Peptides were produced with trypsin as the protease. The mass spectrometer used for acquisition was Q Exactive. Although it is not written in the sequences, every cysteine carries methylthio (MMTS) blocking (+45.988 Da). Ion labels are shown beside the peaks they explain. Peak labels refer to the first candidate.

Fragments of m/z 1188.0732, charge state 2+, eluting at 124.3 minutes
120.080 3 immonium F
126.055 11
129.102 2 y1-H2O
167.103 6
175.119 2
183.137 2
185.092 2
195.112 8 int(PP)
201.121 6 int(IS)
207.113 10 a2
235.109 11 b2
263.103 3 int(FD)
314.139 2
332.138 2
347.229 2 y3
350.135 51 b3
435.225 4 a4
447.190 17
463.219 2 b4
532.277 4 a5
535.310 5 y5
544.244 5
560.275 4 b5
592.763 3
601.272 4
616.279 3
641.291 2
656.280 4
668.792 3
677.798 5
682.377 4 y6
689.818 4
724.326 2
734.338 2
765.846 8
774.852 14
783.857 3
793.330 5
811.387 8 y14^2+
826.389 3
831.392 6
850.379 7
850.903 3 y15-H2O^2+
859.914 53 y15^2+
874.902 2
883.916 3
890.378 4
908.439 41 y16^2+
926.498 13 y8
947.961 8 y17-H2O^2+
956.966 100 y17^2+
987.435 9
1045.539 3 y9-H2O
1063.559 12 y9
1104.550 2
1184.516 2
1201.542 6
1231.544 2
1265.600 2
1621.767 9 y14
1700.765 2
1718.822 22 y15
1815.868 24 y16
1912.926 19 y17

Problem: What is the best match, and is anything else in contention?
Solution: SFDIPPPPMQSDHPFFSTISK
Confidence in the match: almost certain

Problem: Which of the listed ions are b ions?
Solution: b2, b3, b4 and b5.

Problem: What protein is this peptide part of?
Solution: Phosphoglycerate mutase 1 (PGAM1, Q5ZLN1), residues 118 to 138.